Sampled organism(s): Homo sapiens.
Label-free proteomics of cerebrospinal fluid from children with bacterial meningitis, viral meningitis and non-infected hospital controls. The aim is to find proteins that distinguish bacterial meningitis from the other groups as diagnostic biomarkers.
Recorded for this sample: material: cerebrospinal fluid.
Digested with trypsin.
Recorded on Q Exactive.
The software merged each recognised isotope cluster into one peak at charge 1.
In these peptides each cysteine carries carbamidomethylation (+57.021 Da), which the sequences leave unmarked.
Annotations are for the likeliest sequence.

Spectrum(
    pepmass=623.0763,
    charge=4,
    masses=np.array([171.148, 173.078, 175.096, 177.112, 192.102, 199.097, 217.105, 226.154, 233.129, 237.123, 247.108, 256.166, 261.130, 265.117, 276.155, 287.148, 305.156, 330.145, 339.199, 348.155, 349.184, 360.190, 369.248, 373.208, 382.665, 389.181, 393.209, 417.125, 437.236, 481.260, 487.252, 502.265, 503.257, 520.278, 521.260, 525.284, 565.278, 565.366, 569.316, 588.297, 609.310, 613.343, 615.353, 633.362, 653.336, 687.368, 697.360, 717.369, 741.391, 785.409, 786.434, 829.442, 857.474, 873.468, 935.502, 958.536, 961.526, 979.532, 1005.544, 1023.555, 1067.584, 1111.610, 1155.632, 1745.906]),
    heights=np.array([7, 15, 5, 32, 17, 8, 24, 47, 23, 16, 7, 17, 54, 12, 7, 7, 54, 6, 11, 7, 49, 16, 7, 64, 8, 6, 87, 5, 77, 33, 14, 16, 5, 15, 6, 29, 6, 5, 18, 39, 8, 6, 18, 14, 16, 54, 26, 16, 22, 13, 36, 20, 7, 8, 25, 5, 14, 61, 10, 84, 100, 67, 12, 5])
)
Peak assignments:
276.155	y2
373.208	y3
487.252	y4
588.297	y5
687.368	y6
786.434	y7
857.474	y8
265.117	b2
520.278	b5
633.362	b6
247.108	b2-H2O
360.190	b3-H2O
502.265	b5-H2O
615.353	b6-H2O
237.123	a2
256.166	internal IAA
330.145	internal SPY-H2O
348.155	internal SPY
369.248	internal IAAL
Potential peptides:
#1 YTIAALLSPYSYSTTAVVTNPKE, 99%
Chemical formula: C114H177N25O37
Precursor error: +1.0 ppm
From protein: Transthyretin (TTR, P02766)
Location: 125-147
Protein's organism: Homo sapiens
Measured neutral mass: 2488.276 Da
Residues whose order the peaks leave open: Y1-T2, I3-A5, L7-T15, K22-E23